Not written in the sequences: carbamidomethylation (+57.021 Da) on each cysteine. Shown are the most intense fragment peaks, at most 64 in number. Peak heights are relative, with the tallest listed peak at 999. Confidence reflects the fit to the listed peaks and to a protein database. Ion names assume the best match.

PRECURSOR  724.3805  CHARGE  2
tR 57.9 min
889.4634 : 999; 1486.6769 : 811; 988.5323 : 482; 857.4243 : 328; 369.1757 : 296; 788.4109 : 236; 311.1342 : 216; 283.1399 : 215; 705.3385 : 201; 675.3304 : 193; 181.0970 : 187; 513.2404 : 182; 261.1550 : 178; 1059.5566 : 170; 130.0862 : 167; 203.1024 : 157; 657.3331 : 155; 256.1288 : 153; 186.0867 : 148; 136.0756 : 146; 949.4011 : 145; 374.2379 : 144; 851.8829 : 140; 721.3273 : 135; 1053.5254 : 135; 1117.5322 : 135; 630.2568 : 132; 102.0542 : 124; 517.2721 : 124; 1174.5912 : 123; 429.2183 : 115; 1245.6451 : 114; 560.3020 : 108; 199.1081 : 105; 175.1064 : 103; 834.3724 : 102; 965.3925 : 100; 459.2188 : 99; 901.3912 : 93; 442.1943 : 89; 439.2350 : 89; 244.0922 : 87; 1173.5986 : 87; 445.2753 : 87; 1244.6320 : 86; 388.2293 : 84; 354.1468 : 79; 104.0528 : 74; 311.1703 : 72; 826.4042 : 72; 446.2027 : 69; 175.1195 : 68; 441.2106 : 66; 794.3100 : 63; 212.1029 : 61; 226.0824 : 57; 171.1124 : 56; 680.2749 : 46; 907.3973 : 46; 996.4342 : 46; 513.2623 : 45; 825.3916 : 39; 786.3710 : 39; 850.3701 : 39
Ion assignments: 261.1550 = y3 +GGK, 374.2379 = y4 +L, 445.2753 = y5 +A, 560.3020 = y6 +D, 675.3304 = y7 +D, 788.4109 = y8 +L, 889.4634 = y9 +T, 988.5323 = y10 +V, 1059.5566 = y11 +A, 1173.5986 = y12 +N, 1244.6320 = y13 +A, 203.1024 = b2 +TT, 459.2188 = b5 +ANA, 130.0862 = y1-17, 256.1288 = b3-18, 441.2106 = b5-18, 442.1943 = b5-17, 175.1064 = a2, 1245.6451 = y13 M+1
Possible identities:
- TTANAVTLDDALGGK at M+1: fairly high
Modifications: none | Elemental formula: C60H103N17O24 | Monoisotopic mass: 1445.7362 Da | Intensity explained: 39% | Precursor neutral mass: 1446.746 Da (M+1 peak)

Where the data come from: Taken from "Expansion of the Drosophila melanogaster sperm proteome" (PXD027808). The sample comes from Drosophila melanogaster. Recorded for this sample: strain: w1118; material: sperm from seminal vesicles; time: 7 days old; medium: cornmeal medium. Enzymatic digestion was performed using trypsin. The instrument in this experiment was Q Exactive.